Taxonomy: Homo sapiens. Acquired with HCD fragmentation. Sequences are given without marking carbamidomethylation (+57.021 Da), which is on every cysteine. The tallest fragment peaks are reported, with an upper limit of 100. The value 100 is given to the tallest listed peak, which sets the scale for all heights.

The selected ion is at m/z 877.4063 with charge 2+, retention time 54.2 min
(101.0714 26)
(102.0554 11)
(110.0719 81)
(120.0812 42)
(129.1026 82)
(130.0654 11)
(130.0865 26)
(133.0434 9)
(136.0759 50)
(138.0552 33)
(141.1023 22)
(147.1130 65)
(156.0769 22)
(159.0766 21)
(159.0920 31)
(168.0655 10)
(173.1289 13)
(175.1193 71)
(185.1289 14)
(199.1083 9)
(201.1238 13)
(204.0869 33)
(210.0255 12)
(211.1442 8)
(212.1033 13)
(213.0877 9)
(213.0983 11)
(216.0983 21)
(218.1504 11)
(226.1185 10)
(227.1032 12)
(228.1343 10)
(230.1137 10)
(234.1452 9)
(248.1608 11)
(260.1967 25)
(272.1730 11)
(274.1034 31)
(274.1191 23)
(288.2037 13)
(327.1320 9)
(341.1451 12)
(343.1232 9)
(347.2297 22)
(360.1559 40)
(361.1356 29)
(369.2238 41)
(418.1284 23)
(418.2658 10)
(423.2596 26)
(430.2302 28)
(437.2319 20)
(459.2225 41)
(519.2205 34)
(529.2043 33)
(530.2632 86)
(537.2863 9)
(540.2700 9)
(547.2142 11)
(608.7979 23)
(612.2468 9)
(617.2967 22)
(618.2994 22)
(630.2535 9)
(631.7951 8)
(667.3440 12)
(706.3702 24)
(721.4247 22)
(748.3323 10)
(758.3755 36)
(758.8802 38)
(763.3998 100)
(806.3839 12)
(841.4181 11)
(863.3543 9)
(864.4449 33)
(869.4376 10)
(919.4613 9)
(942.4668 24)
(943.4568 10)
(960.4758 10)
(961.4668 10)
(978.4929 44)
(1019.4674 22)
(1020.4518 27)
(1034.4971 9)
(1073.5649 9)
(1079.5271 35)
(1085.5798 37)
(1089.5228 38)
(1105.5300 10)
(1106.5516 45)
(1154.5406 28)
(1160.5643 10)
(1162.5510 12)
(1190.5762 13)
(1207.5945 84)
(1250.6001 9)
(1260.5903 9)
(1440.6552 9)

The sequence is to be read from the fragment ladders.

Precursor at m/z 877.4063 and 2+, hence neutral mass 1752.798 Da.

Stepping through the y ions from the C-terminus, beginning from water plus a proton (19.018):
y1 147.1130: +128.0952 = K
y2 260.1967: +113.0837 = L/I
y3 423.2596: +163.0629 = Y
y 763.3998: +340.1402 = a gap of unknown composition
y 864.4449: +101.0451 = T
y 978.4929: +114.0480 = N
y 1106.5516: +128.0587 = Q
y 1207.5945: +101.0429 = T
Last y -> MH+ (whole peptide): 546.21 = a gap of unknown composition

b ladder, read from the N-terminal end, beginning with a proton (1.007):
b2 159.0766: +158.0693 = a gap (could be A + S, or G + T, in either order)
b3 274.1034: +115.0268 = D
b4 361.1356: +87.0322 = S
b5 547.2142: +186.0786 = W

Partial sequence: [158.0693 Da]DSWTQNT[340.1402 Da]YLK. L = Leu or Ile.

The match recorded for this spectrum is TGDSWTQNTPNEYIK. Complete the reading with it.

158.0693: TG, 158.069 by calculation
340.1402: PNE, 340.138 by calculation
The whole peptide comes to 1752.795 Da, against 1752.798 measured.

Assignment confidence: 0.99
Annotated peaks:
101.0714: imm(Q)
102.0554: imm(E)
129.1026: y1-H2O
130.0865: y1-NH3
136.0759: imm(Y)
147.1130: y1
159.0766: b2
159.0920: imm(W)
260.1967: y2
274.1034: b3
341.1451: int. PNE
343.1232: b4-H2O
361.1356: b4
423.2596: y3
519.2205: a5
529.2043: b5-H2O
547.2142: b5
617.2967: int. PNEYI
630.2535: b6-H2O
763.3998: y6
864.4449: y7
960.4758: y8-H2O
961.4668: y8-NH3
978.4929: y8
1089.5228: y9-NH3
1106.5516: y9
1190.5762: y10-NH3
1207.5945: y10